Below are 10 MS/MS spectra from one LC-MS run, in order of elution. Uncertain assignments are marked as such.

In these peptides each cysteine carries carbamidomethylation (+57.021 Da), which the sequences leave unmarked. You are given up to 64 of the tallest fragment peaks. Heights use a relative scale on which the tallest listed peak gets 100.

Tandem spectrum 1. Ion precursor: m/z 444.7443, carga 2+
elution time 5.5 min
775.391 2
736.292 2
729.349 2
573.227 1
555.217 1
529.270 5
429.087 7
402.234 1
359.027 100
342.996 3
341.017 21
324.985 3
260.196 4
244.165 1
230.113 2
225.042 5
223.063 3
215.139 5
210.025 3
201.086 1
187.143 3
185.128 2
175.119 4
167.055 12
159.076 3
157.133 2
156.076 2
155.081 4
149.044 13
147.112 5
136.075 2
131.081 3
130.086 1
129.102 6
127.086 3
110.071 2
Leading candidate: ITQEQAAK
Probability correct: 0.90
Fragment assignments: 147.112 (y1), 775.391 (y7), 215.139 (b2), 129.102 (y1-H2O), 130.086 (y1-NH3), 529.270 (y5-NH3), 187.143 (a2)

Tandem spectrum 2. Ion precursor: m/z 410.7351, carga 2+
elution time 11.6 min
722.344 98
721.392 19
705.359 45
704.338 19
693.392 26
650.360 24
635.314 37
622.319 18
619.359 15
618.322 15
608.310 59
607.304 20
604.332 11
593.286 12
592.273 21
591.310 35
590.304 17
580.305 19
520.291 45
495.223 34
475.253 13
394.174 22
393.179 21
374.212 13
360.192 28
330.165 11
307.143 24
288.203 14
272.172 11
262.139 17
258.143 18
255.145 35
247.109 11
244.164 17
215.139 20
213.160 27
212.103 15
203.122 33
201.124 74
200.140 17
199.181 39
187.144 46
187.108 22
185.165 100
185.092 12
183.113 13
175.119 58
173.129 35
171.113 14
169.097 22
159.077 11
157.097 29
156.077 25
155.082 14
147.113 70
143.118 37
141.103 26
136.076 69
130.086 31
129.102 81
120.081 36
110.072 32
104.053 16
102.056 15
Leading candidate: VGFIEAGK
Probability correct: 0.65
Runners-up: VTILMDK with an M+1 precursor [0.05]; something else [0.30]
Fragment assignments, taking the likeliest candidate: 147.113 (y1), 721.392 (y7), 157.097 (b2), 130.086 (y1-NH3), 187.108 (y2-NH3), 258.143 (y3-NH3), 129.102 (a2), 102.056 (immonium E), 120.081 (immonium F)

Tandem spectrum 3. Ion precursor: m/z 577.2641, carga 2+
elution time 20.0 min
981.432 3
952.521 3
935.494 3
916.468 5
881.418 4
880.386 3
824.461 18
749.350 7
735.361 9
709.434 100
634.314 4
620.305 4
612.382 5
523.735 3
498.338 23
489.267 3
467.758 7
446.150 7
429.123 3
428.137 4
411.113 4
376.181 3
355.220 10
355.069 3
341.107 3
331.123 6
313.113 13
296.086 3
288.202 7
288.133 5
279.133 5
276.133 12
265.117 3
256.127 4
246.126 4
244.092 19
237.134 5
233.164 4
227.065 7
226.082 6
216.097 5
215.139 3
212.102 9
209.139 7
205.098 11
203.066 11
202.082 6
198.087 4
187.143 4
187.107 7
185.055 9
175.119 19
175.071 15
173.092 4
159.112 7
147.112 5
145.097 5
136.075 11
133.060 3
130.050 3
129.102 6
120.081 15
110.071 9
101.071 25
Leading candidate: ATTMEMLNDK
Probability correct: 0.90
Fragment assignments: 147.112 (y1), 376.181 (y3), 489.267 (y4), 620.305 (y5), 749.350 (y6), 880.386 (y7), 981.432 (y8), 173.092 (b2), 129.102 (y1-H2O), 256.127 (b3-H2O), 145.097 (a2)

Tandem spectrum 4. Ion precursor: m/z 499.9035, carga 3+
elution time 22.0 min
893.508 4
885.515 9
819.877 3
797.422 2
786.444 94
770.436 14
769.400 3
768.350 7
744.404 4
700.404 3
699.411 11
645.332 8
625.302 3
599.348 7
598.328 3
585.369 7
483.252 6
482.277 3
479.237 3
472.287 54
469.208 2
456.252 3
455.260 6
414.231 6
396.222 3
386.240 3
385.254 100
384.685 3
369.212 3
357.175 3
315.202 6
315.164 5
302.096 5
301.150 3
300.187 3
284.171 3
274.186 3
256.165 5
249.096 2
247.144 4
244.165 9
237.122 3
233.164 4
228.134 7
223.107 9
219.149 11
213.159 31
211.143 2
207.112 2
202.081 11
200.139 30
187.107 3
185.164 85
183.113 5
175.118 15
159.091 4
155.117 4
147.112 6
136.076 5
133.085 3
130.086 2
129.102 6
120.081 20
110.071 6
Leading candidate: EELATWPEHETR
Probability correct: 0.60
Runners-up: something else [0.40]
Fragment assignments: 175.118 (y1), 768.350 (y6), 384.685 (y6²⁺), 469.208 (y7-NH3²⁺), 110.071 (immonium H), 159.091 (immonium W)

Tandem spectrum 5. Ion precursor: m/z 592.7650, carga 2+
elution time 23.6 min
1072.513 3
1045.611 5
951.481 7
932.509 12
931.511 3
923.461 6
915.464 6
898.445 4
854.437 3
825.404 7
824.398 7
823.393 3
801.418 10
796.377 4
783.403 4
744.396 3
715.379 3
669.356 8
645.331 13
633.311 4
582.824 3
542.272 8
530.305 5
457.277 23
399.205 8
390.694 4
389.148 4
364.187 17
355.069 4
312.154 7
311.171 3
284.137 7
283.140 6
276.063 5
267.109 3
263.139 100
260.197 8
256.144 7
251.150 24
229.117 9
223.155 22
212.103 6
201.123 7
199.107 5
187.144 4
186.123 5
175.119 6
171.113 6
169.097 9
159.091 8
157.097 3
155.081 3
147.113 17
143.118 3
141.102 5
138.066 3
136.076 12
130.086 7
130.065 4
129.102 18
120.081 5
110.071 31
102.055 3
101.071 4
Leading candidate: CDLYQICGR
Probability correct: 0.90
Fragment assignments: 175.119 (y1), 633.311 (y5), 796.377 (y6), 276.063 (b2), 389.148 (b3), 101.071 (immonium Q), 136.076 (immonium Y)
Looks chimeric with: KFEHPWPANPDPNVK, charge 3, m/z 592.64; its peaks: 147.113 (y1), 457.277 (y4), 542.272 (b4), 669.356 (y6), 783.403 (y7), 825.404 (b6), 854.437 (y8), 951.481 (y9)

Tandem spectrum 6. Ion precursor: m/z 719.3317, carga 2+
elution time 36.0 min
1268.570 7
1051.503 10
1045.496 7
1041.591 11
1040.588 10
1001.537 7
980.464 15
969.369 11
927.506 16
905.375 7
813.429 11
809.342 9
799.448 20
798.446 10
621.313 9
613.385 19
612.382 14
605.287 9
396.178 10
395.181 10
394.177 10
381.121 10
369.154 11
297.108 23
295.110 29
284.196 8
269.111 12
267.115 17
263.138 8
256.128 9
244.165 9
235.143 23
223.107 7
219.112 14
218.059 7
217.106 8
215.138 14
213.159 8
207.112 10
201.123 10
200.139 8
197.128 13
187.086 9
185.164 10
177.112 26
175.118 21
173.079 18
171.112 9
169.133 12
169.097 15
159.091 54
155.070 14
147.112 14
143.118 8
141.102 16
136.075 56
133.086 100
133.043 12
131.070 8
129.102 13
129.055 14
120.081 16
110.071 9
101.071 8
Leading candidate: EAWASGNLEEFGK
Probability correct: 0.90
Fragment assignments: 147.112 (y1), 980.464 (y9), 1051.503 (y10), 129.102 (y1-H2O), 369.154 (b3-H2O), 120.081 (immonium F), 159.091 (immonium W)

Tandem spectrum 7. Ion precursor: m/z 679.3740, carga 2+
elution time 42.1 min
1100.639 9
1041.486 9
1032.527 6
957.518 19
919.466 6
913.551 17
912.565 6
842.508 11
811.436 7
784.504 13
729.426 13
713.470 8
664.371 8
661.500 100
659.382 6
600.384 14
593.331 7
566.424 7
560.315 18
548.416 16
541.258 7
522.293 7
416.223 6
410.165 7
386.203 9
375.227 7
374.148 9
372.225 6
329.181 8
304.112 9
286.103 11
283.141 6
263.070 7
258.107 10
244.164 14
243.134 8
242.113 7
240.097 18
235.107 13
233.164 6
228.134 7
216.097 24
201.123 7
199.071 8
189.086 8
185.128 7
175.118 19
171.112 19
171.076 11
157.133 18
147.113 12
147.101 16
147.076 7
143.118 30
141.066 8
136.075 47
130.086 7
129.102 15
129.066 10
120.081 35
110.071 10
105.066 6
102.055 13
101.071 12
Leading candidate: EQSTQAILQALR
Probability correct: 0.90
Fragment assignments: 175.118 (y1), 600.384 (y5), 713.470 (y6), 784.504 (y7), 912.565 (y8), 1100.639 (y10), 258.107 (b2), 240.097 (b2-H2O), 102.055 (a1), 101.071 (immonium Q)

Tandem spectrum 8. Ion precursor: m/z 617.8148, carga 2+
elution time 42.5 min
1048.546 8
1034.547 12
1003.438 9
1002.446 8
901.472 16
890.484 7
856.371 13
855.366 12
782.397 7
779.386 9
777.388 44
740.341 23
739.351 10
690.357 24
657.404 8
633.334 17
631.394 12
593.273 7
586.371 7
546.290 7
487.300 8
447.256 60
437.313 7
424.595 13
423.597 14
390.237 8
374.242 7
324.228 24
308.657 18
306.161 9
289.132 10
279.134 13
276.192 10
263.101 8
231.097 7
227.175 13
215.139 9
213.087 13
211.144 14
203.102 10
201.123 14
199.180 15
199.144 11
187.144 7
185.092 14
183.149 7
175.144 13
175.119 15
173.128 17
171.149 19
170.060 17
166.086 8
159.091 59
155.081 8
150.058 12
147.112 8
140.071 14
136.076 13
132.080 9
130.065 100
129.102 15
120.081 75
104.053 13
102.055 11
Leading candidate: WFDEAVAAGLR
Probability correct: 0.99
Fragment assignments: 175.119 (y1), 487.300 (y5), 586.371 (y6), 657.404 (y7), 901.472 (y9), 1048.546 (y10), 306.161 (a2), 102.055 (immonium E), 120.081 (immonium F), 159.091 (immonium W)

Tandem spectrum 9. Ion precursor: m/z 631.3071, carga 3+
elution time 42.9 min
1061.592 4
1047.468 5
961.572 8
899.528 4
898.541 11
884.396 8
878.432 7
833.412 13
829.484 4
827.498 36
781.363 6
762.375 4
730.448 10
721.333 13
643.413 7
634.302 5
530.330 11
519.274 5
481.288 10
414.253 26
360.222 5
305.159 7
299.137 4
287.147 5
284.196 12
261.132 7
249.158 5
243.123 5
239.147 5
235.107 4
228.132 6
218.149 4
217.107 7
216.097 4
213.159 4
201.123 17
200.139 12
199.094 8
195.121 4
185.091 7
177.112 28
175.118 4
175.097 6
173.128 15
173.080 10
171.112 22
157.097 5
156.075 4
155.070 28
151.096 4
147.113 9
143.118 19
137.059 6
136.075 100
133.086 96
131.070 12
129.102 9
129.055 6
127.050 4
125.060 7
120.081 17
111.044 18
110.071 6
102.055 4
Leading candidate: FNNLIGSVYYSDGDTVK
Probability correct: 0.90
Fragment assignments: 147.113 (y1), 519.274 (y5), 634.302 (y6), 721.333 (y7), 884.396 (y8), 1047.468 (y9), 129.102 (y1-H2O), 120.081 (immonium F), 136.075 (immonium Y)
Looks chimeric with: AVLYGSGNAYAPSLGLAAAK, charge 3, m/z 632.01; its peaks: 171.112 (b2), 218.149 (y2), 284.196 (b3), 360.222 (y4), 530.330 (y6), 643.413 (y7), 762.375 (b8), 827.498 (y9), 833.412 (b9), 1061.592 (y11)

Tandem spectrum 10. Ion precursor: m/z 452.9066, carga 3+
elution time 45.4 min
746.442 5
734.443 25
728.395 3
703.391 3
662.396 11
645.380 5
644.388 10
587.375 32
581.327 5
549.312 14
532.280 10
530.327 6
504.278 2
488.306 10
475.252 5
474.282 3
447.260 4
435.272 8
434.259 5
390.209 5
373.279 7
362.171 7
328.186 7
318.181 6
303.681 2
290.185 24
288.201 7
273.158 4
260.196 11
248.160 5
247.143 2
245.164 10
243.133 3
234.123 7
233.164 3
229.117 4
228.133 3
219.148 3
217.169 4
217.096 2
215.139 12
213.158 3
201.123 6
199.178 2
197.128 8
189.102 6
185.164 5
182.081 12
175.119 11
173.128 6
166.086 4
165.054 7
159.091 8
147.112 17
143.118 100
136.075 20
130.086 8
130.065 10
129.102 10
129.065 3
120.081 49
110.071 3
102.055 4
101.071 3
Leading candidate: VEATEVFFSVTK
Probability correct: 0.99
Fragment assignments: 147.112 (y1), 248.160 (y2), 434.259 (y4), 581.327 (y5), 728.395 (y6), 229.117 (b2), 129.102 (y1-H2O), 130.086 (y1-NH3), 201.123 (a2), 102.055 (immonium E), 120.081 (immonium F)

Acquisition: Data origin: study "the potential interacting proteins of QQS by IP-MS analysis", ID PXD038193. In terms of species, the sample is from Arabidopsis thaliana. Protease used: trypsin. Instrument: LTQ (fragmentation by HCD).